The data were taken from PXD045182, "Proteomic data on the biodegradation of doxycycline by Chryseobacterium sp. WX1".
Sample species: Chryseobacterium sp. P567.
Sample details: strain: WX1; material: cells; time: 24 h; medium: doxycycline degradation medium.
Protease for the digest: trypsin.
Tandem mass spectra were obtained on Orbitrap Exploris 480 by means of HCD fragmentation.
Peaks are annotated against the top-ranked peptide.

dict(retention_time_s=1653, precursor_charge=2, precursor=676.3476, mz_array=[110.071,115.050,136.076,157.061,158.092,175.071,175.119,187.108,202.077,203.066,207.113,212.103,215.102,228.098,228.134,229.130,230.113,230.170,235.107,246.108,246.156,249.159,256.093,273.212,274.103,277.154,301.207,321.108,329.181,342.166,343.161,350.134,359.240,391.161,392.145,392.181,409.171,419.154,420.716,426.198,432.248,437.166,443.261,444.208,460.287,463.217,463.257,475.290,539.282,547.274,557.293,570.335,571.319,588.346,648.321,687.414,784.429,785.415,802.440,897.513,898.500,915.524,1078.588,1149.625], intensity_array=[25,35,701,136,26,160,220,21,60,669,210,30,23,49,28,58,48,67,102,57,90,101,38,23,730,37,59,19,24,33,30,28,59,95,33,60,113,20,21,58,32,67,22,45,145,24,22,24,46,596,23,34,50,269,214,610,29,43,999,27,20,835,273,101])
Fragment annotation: y1 +R 175.119, y2 +A 246.156, y3 +I 359.240, y4 +T 460.287, y5 +Q 588.346, y6 +V 687.414, y7 +D 802.440, y8 +L 915.524, y9 +Y 1078.588, y10 +A 1149.625, b2 +SD 203.066, b3 +A 274.103, b4 +Y 437.166, y1-NH3 158.092, y2-NH3 229.130, y4-NH3 443.261, y5-H2O 570.335, y5-NH3 571.319, y7-H2O 784.429, y7-NH3 785.415, y8-H2O 897.513, y8-NH3 898.500, b3-H2O 256.093, b4-H2O 419.154, a2 175.071, a3 246.108, a4 409.171, int. DV-CO 187.108, int. AY-CO 207.113, int. QT-H2O 212.103, int. DV 215.102, int. VQ 228.134, int. QT 230.113, int. AY 235.107, int. YL-CO 249.159, int. YL 277.154, int. VQT 329.181, int. DVQ 343.161, int. DAY 350.134, int. YLD 392.181, int. DVQT 444.208, int. DAYL 463.217, immonium Y 136.076
Potential peptides:
  SDAYLDVQTIAR - almost certain, 99%
PTMs: none | Calculated mass: 1350.6779 Da | Precursor error: +2.0 ppm | Neutral mass: 1350.681 Da